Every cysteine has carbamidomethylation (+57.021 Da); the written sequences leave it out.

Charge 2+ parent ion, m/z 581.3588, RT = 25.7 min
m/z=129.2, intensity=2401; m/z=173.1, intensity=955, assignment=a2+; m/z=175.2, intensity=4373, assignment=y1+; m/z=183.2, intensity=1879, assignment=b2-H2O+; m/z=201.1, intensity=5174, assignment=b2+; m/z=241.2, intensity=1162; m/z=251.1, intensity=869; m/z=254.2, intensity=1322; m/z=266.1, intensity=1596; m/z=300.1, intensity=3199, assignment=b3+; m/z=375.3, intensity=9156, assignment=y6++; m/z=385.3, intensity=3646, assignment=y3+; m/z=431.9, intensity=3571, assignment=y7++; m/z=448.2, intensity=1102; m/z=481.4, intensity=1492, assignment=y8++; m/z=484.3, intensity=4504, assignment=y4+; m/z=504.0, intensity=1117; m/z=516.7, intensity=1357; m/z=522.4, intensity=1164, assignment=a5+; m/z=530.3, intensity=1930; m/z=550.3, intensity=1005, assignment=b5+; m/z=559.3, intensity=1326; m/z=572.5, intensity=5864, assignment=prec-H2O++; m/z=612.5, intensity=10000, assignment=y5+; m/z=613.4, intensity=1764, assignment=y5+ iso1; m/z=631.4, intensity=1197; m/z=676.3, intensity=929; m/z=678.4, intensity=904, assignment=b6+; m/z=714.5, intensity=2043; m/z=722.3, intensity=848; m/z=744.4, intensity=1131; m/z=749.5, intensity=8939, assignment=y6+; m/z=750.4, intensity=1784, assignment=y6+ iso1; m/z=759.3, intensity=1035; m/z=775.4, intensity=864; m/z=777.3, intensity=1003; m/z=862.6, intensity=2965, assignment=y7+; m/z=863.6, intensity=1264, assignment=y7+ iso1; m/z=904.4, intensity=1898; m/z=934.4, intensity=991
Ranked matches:
1. EAVLHKVPLR (prob. 99%)
Observed mass: 1160.703 Da

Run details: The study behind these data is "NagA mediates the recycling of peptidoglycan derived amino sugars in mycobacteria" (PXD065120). The origin of the sample is Mycolicibacterium smegmatis. Sample conditions: material: whole cells; medium: Middlebrook 7H9; time: mid-exponential phase (OD600 0.8); genotype: nagA deletion mutant. Peptides were produced with trypsin as the protease. The spectra were recorded on Orbitrap Fusion. The fragment scans are low resolution (about ±0.5 m/z).